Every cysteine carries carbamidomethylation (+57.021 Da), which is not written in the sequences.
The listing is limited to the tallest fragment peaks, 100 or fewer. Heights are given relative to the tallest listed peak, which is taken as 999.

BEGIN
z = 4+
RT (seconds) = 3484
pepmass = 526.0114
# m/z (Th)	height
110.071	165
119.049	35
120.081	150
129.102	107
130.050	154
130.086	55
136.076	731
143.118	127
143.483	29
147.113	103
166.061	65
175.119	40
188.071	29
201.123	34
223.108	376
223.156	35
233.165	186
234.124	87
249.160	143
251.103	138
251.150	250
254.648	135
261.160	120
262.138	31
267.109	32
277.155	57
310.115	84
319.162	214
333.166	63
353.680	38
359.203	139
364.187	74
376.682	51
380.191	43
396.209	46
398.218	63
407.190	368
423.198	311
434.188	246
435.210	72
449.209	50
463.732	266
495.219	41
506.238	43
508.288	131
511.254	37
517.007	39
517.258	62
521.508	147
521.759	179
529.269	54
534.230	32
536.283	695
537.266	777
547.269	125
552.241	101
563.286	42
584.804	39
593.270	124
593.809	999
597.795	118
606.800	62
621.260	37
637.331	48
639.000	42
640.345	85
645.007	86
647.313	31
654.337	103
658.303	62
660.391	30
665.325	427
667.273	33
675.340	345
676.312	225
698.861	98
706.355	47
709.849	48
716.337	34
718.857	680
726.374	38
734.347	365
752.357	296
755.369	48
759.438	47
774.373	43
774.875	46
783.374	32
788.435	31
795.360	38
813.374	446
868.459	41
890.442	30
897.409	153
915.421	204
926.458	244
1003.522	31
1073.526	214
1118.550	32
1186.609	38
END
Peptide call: IHGDLESYIFLHELDGDK - 0.99
Mods: none
Theoretical neutral mass: 2100.0164 Da
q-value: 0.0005
From protein: Condensin complex subunit capg-1 (capg-1, G5EFJ4)
Residues: 992-1009
Organism: Caenorhabditis elegans
Order not shown by the fragments: I1-H2, G3-D4
Assignments:
| m/z | ion |
|---|---|
| 110.071 | immonium H |
| 120.081 | immonium F |
| 129.102 | y1-H2O |
| 130.086 | y1-NH3 |
| 136.076 | immonium Y |
| 147.113 | y1 |
| 223.108 | int SY-CO |
| 223.156 | a2 |
| 233.165 | int IF-CO |
| 249.160 | int YI-CO |
| 251.103 | int SY |
| 251.150 | b2 |
| 261.160 | int IF |
| 262.138 | y2 |
| 267.109 | int HE |
| 277.155 | int YI |
| 310.115 | int HGD |
| 319.162 | y3 |
| 333.166 | b6^2+ |
| 364.187 | int SYI |
| 376.682 | b7^2+ |
| 380.191 | int LHE |
| 396.209 | y10^3+ |
| 398.218 | int FLH |
| 407.190 | y7^2+ |
| 423.198 | b4 |
| 434.188 | y4 |
| 449.209 | b8-H2O^2+ |
| 463.732 | y8^2+ |
| 495.219 | int HELD |
| 508.288 | a5 |
| 511.254 | int SYIF |
| 521.508 | parent-H2O^4+ |
| 521.759 | parent-NH3^4+ |
| 536.283 | b5 |
| 537.266 | y9^2+ |
| 547.269 | y5 |
| 584.804 | y10-H2O^2+ |
| 593.809 | y10^2+ |
| 637.331 | a6 |
| 647.313 | b6-H2O |
| 658.303 | y6-H2O |
| 665.325 | b6 |
| 675.340 | y11^2+ |
| 676.312 | y6 |
| 709.849 | y12-H2O^2+ |
| 718.857 | y12^2+ |
| 734.347 | b7-H2O |
| 752.357 | b7 |
| 774.373 | y13-H2O^2+ |
| 774.875 | y13-H2O^2+ M+1 |
| 783.374 | y13^2+ |
| 795.360 | y7-H2O |
| 813.374 | y7 |
| 897.409 | b8-H2O |
| 915.421 | b8 |
| 926.458 | y8 |
| 1073.526 | y9 |
| 1186.609 | y10 |

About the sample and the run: The origin of the sample is Caenorhabditis elegans. The proteins had been digested by trypsin. Recorded on Orbitrap Ascend.